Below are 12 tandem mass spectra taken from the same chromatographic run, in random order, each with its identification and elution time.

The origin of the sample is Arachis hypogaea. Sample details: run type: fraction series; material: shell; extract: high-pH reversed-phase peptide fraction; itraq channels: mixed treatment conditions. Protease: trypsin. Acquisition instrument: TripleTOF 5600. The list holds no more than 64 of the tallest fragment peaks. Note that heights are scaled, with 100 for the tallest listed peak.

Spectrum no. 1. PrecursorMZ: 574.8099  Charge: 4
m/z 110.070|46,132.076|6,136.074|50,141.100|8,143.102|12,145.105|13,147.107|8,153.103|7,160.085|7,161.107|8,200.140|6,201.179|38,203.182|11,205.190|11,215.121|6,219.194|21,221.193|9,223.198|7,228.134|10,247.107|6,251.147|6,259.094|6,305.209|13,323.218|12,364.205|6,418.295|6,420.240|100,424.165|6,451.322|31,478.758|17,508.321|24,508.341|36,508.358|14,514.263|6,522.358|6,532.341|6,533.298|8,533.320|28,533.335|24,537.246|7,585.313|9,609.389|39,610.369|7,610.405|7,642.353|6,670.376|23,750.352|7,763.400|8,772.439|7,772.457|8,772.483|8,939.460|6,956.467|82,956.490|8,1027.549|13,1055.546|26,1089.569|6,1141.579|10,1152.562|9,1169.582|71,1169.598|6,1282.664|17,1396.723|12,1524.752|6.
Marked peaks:
ion	m/z
y1	451.322
y2	508.341
y3	609.389
y4	772.457
b1	420.240
b2	533.320
b3	670.376
b4++	364.205
b6	956.467
b7	1055.546
b8	1169.582
b9	1282.664
b10	1396.723
b11	1524.752
b6-NH3	939.460
b8-NH3	1152.562
a7	1027.549
internal NL-CO	200.140
internal NL	228.134
immonium H	110.070
immonium Y	136.074
Interpretation: [iTRAQ8plex]-DIHGNDVNLNQYTGK[iTRAQ8plex]
Assignment confidence: confident, 99%
RT (min): 14.0

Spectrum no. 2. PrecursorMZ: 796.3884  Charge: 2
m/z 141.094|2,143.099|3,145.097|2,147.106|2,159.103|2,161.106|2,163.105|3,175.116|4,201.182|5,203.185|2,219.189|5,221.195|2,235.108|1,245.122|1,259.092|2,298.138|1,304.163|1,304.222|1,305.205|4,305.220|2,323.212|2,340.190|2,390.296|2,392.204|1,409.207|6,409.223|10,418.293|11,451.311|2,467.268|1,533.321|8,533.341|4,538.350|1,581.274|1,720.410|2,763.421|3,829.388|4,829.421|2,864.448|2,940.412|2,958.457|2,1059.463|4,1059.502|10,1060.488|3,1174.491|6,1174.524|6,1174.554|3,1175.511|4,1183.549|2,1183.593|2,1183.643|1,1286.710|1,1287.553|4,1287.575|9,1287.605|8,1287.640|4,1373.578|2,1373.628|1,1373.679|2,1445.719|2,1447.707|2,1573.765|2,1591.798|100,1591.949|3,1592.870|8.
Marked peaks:
ion	m/z
y1	175.116
y3	409.223
y5	581.274
y7	829.388
y9	1059.463
y10	1174.491
b1	418.293
b2	533.321
b4	763.421
b5	864.448
b8	1183.593
y2-NH3	245.122
y8-H2O	940.412
a1	390.296
Interpretation: [iTRAQ8plex]-IDTETFGDFSR
Assignment confidence: confident, 99%
RT (min): 25.5

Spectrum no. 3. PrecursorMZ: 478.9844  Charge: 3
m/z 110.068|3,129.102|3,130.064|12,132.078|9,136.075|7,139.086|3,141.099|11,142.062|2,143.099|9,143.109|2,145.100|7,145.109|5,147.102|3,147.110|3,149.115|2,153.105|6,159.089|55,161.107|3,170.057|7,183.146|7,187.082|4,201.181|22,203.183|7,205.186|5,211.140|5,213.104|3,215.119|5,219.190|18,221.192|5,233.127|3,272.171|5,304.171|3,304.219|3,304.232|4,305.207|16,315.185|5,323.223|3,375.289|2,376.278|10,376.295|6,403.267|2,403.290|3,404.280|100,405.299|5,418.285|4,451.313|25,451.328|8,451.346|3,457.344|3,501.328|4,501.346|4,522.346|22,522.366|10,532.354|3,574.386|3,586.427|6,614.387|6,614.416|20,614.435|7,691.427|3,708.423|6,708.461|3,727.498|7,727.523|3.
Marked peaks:
ion	m/z
y1	451.313
y2	522.346
y3	708.423
b1	404.280
b2	501.328
b3	614.416
b4	727.498
a1	376.278
a3	586.427
internal PI-CO	183.146
internal PI	211.140
immonium W	159.089
cleaved tag	305.207
Interpretation: [iTRAQ8plex]-VPILWAK[iTRAQ8plex]
Assignment confidence: confident, 98%
RT (min): 30.2

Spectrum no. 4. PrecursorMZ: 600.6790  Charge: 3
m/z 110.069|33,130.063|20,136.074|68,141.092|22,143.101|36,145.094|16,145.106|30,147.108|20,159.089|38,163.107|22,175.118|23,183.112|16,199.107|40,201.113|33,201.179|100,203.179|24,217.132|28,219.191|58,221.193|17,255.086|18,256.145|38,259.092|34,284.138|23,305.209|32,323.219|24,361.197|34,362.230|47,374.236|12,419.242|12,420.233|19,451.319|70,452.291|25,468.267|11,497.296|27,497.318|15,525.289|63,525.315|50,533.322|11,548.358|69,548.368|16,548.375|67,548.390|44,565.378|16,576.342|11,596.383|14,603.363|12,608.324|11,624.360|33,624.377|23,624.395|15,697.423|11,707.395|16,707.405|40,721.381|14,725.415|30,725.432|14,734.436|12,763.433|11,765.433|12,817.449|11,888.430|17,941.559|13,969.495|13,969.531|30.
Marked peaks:
ion	m/z
y1	451.319
y2	548.368
y3	734.436
b1	362.230
b2	525.289
b3	624.360
b4	725.415
b6	969.531
b4-H2O	707.405
a2	497.296
immonium Y	136.074
immonium W	159.089
cleaved tag	305.209
Interpretation: [iTRAQ8plex]-GYVTPFPWPK[iTRAQ8plex]
Assignment confidence: confident, 99%
RT (min): 33.0

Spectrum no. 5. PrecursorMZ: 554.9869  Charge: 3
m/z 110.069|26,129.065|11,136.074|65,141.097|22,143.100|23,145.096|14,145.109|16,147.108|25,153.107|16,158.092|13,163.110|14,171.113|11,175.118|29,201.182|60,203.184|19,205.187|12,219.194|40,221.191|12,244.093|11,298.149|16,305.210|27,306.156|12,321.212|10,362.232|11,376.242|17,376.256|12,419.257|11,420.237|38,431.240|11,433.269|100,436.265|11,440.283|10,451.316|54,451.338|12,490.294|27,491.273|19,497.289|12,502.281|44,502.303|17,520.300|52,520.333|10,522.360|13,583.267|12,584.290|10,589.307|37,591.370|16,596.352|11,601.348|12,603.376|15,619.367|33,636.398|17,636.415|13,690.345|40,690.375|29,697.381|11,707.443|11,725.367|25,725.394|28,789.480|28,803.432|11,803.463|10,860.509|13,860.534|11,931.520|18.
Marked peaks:
ion	m/z
y1	175.118
y5	589.307
y6	690.345
y7	803.432
b1	433.269
b2	520.300
b3	619.367
b5	789.480
b6	860.509
y1-NH3	158.092
a3	591.370
cleaved tag	305.210
Interpretation: [iTRAQ8plex]-QSVLGAITSAQQR
Assignment confidence: confident, 99%
RT (min): 22.9

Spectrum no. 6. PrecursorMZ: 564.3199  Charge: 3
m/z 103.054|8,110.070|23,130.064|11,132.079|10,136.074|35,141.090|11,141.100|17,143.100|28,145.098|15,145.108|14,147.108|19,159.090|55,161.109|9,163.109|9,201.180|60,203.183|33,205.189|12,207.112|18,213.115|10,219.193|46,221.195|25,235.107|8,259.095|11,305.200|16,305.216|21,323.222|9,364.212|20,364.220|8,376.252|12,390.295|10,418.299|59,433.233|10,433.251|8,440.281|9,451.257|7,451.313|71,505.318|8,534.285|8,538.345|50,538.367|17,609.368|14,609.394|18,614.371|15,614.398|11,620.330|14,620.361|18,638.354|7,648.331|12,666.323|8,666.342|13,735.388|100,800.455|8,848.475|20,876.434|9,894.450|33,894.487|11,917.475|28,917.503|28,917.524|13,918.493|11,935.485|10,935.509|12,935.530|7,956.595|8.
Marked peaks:
ion	m/z
y1	451.313
y2	538.345
y3	609.394
y3++	305.200
y6	956.595
b1	418.299
b3	620.361
b4	735.388
b5	848.475
b6	935.509
b6-H2O	917.503
cleaved tag	305.216
Interpretation: [iTRAQ8plex]-ISDDLSFASK[iTRAQ8plex]
Assignment confidence: confident, 99%
RT (min): 23.3

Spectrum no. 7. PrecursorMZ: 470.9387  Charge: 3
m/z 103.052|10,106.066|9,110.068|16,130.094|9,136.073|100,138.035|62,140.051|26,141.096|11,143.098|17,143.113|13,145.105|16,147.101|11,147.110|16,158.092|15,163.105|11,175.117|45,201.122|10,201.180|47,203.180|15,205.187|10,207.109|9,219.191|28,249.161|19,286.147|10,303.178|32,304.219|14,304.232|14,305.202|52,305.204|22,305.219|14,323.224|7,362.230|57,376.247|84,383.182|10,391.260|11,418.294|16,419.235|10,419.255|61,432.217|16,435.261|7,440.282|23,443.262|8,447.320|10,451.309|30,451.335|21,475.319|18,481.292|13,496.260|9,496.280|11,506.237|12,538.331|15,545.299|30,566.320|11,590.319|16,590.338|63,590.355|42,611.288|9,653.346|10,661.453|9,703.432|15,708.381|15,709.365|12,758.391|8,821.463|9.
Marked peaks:
ion	m/z
y1	175.117
y2	303.178
y3	432.217
y4	545.299
y5	708.381
y6	821.463
b1	376.247
b2	475.319
b3	590.338
b4	703.432
y1-NH3	158.092
y2-NH3	286.147
a2	447.320
immonium Y	136.073
Interpretation: [iTRAQ8plex]-AVDLYLEQR
Assignment confidence: confident, 99%
RT (min): 22.1

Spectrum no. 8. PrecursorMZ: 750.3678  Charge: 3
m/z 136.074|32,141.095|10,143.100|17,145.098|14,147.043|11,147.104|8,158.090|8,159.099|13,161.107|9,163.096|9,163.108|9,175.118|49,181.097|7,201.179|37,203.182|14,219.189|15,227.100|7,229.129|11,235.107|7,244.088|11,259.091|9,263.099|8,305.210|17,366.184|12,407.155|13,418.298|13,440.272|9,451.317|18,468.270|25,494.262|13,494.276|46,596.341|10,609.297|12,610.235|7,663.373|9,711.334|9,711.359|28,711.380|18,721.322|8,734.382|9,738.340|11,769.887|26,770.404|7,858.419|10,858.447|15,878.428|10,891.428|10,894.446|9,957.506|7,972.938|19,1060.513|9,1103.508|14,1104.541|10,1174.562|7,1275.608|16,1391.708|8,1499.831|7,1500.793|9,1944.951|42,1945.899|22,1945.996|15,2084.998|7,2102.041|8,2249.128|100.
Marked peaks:
ion	m/z
y1	175.118
y4	494.276
y5	609.297
y6	738.340
y7	894.446
y12	1391.708
y13++	769.887
y15++	891.428
b1	468.270
b2	596.341
b3	711.359
b4	858.419
b5	957.506
b12++	878.428
y1-NH3	158.090
y2-NH3	229.129
y6-NH3	721.322
y9-NH3	1103.508
y10-NH3	1174.562
y11-NH3	1275.608
precursor	2249.128
immonium Y	136.074
Interpretation: [iTRAQ8plex]-YQDFVTAPEREDFTAR
Assignment confidence: confident, 99%
RT (min): 24.5

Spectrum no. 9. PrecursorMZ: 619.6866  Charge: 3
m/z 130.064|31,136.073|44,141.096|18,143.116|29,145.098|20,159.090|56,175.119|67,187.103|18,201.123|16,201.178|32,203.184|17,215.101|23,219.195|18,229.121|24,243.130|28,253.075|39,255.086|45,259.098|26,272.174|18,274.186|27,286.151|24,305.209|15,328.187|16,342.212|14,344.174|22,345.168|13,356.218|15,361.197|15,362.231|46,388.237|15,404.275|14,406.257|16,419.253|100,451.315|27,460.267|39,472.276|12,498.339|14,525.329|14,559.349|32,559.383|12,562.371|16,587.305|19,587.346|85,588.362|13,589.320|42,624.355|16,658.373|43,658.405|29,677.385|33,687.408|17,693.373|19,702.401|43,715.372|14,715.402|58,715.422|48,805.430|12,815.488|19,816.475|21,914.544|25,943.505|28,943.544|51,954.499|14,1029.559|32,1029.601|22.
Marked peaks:
ion	m/z
y1	175.119
y2	361.197
y3	460.267
y4	589.320
y5	702.401
y6	815.488
y7	914.544
y8	1029.559
b1	362.231
b2	419.253
b4	587.346
b5	658.373
b6	715.402
b8	943.505
y2-NH3	344.174
y4-H2O++	286.151
a4	559.349
a6	687.408
internal DV	215.101
internal IDV	328.187
internal LLE	356.218
immonium W	159.090
cleaved tag	305.209
Interpretation: [iTRAQ8plex]-GGPAAGIDVLLEVWR
Assignment confidence: confident, 99%
RT (min): 56.9

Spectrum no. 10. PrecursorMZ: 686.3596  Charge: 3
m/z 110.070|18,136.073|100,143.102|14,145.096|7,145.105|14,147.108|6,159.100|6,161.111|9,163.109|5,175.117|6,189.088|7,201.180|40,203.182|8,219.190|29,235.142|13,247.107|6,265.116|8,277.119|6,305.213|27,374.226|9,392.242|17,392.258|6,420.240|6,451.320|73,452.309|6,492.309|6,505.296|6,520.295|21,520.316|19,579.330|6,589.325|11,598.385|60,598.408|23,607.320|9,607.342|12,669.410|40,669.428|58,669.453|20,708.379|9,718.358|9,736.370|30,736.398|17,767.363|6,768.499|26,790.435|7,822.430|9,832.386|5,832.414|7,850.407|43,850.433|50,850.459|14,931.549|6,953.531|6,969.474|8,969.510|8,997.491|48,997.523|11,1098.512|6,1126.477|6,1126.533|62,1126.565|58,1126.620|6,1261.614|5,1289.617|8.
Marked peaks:
ion	m/z
y1	451.320
y2	598.385
y3	669.428
y4	768.499
y5	931.549
b1	392.242
b2	520.295
b3	607.342
b4	736.370
b5	850.433
b6	997.491
b7	1126.533
b8	1289.617
b3-H2O	589.325
b4-H2O	718.358
b5-H2O	832.414
a2	492.309
a3	579.330
a5	822.430
internal FE	277.119
immonium Y	136.073
cleaved tag	305.213
Interpretation: [iTRAQ8plex]-SQSENFEYVAFK[iTRAQ8plex]
Assignment confidence: confident, 99%
RT (min): 22.3

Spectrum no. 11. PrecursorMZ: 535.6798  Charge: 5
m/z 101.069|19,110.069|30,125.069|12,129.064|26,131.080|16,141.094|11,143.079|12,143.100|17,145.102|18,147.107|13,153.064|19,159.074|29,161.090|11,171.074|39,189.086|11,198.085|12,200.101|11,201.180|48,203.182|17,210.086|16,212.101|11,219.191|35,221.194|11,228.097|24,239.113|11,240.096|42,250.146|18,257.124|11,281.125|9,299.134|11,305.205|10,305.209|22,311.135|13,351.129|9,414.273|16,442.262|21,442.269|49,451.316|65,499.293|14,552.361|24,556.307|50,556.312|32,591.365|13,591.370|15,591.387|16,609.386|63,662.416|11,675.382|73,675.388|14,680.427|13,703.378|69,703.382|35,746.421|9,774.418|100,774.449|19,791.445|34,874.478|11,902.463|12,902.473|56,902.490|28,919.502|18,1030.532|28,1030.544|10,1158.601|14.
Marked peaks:
ion	m/z
y1	451.316
y2	552.361
y3	609.386
y4	680.427
b1	442.269
b2	499.293
b2++	250.146
b3	556.312
b4	703.382
b5	774.418
b6	902.473
b7	1030.532
b8	1158.601
y3-H2O	591.370
y4-H2O	662.416
a1	414.273
a4	675.388
a5	746.421
a6	874.478
immonium H	110.069
cleaved tag	305.209
Interpretation: [iTRAQ8plex]-HGGFAQQQSTGSTGASTSAGTK[iTRAQ8plex]
Assignment confidence: confident, 99%
RT (min): 4.5

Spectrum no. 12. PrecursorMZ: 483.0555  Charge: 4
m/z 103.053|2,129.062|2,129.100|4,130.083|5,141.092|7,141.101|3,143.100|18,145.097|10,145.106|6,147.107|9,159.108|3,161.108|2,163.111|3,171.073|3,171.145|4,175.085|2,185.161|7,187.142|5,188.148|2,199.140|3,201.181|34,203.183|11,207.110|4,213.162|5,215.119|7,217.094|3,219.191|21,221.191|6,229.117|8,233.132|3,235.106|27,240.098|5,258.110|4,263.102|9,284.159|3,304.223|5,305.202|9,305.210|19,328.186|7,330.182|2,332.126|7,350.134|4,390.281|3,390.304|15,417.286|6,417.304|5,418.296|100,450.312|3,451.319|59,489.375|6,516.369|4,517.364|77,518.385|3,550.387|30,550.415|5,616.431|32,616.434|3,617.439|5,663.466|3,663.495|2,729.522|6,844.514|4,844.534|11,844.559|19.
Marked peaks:
ion	m/z
y1	451.319
y2	550.387
y3	663.466
b1	418.296
b2	517.364
b3	616.434
b4	729.522
b5	844.534
a1	390.304
a2	489.375
internal LD	229.117
internal FS	235.106
internal DF	263.102
internal VLD	328.186
internal DFS-H2O	332.126
internal DFS	350.134
cleaved tag	305.210
Interpretation: [iTRAQ8plex]-IVVLDFSSTLVK[iTRAQ8plex]
Assignment confidence: confident, 99%
RT (min): 47.2